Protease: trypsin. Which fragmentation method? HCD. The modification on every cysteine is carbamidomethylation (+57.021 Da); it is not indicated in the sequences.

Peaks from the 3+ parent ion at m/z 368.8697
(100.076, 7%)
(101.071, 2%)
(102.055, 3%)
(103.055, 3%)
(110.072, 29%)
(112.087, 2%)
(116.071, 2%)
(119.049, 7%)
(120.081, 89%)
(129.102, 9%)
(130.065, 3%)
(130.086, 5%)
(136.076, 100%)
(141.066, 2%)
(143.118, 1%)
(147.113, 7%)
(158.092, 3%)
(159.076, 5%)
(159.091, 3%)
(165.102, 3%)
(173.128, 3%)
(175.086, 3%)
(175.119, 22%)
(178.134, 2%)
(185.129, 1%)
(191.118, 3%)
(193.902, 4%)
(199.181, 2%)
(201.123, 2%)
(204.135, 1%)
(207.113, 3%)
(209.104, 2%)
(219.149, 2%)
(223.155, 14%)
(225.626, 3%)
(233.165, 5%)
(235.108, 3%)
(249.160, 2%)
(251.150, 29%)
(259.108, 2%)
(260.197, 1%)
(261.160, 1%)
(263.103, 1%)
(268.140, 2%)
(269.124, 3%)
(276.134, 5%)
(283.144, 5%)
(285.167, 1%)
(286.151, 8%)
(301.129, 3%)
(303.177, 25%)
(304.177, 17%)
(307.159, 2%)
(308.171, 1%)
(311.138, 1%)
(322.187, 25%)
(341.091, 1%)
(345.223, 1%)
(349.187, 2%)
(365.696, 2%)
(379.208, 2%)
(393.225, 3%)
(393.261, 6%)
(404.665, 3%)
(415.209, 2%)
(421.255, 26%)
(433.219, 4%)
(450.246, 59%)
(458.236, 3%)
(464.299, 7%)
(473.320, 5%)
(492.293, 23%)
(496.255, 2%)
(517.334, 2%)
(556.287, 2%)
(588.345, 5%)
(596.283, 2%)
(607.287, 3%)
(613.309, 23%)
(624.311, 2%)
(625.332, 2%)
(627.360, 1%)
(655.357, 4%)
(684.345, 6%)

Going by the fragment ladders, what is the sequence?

The neutral mass calculated from the precursor m/z 368.8697 and charge 3+ is 1103.587 Da.

y series from the C-terminal end, starting value H2O + H+ (19.018):
y1 175.119: +156.101 = R
y2 303.177: +128.058 = Q
y3 450.246: +147.069 = F
y4 613.309: +163.063 = Y
y5 684.345: +71.036 = A
How far from the last y ion to MH+? 420.25 = a gap (residues unknown)

The b ions, taken from the N-terminus, build up from a proton (1.007):
b2 251.150: +250.143 = possibly H + L/I
b3 322.187: +71.037 = A
b4 421.255: +99.068 = V
b5 492.293: +71.038 = A
b6 655.357: +163.064 = Y
Beyond the last b ion, up to the whole peptide (MH+, less water): 431.23 = a gap (residues unknown)

That gives <gap 250.143>AVAYFQR; these steps do not settle the rest.

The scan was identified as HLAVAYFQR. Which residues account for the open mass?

HL accounts for the 250.143 gap (calc. 250.143).
Its calculated mass is 1103.588 Da, and the precursor gives 1103.587.

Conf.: 99%
Labelled peaks: 175.119 is y1, 303.177 is y2, 450.246 is y3, 225.626 is y3²⁺, 613.309 is y4, 307.159 is y4²⁺, 684.345 is y5, 251.150 is b2, 322.187 is b3, 421.255 is b4, 492.293 is b5, 655.357 is b6, 158.092 is y1-NH3, 285.167 is y2-H2O, 286.151 is y2-NH3, 433.219 is y3-NH3, 596.283 is y4-NH3, 304.177 is b3-H2O, 223.155 is a2, 393.261 is a4, 464.299 is a5, 627.360 is a6, 185.129 is int. LA, 207.113 is int. AY-CO, 235.108 is int. AY, 276.134 is int. FQ, 283.144 is int. YF-CO, 311.138 is int. YF, 101.071 is Imm-Q, 110.072 is Imm-H, 112.087 is Imm-R-NH3, 120.081 is Imm-F, 136.076 is Imm-Y